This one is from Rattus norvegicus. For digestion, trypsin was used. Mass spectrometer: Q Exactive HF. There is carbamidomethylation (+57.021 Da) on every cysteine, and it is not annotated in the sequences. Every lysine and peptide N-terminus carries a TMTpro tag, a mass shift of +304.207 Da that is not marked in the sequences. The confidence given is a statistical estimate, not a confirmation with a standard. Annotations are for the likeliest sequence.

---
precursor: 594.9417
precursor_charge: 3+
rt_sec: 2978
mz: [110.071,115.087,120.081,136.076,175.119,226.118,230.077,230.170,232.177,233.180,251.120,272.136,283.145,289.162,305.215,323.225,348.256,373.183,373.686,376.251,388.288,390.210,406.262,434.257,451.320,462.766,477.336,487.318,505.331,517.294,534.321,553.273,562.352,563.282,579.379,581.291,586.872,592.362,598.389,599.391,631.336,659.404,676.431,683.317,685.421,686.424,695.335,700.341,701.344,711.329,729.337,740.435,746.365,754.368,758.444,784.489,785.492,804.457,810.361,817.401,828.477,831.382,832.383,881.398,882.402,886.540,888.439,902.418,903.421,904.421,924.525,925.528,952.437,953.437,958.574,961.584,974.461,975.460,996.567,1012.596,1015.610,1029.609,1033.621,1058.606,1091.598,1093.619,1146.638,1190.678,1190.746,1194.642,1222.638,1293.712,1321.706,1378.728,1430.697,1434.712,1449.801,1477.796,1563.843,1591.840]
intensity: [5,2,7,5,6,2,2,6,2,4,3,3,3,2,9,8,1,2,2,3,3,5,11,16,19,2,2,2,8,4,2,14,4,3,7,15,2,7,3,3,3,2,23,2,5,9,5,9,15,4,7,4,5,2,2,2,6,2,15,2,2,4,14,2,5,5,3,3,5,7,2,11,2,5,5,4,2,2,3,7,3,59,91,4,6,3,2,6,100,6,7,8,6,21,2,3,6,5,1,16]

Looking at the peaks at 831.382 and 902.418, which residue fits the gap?
Gap 71.036: alanine (A), residue mass 71.037.

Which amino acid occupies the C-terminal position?
Arginine (R)

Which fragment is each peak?
175.12 -> y1, 289.16 -> y2, 390.21 -> y3, 553.27 -> y4, 700.34 -> y5, 831.38 -> y6, 902.42 -> y7, 434.26 -> b1, 581.29 -> b2, 695.34 -> b3, 810.36 -> b4, 881.40 -> b5, 952.44 -> b6, 272.14 -> y2-NH3, 373.18 -> y3-NH3, 683.32 -> y5-NH3, 517.29 -> b2-CH4SO, 563.28 -> b2-H2O, 631.34 -> b3-CH4SO, 746.37 -> b4-CH4SO, 817.40 -> b5-CH4SO, 888.44 -> b6-CH4SO, 406.26 -> a1, 120.08 -> immonium F, 136.08 -> immonium Y, 305.22 -> tag ion

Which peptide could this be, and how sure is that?
EM[Oxidation]NDAAMFYTNR (prob. 0.99)

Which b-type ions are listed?
b1, b2, b3, b4, b5 and b6.

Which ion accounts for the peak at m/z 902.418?
That peak, m/z 902.418, is y7: the last 7 residues (AMFYTNR), charge 1+.

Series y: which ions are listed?
y1, y2, y3, y4, y5, y6 and y7.

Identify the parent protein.
Adenylyl cyclase-associated protein 1 (Cap1, Q08163), residues 155 to 166.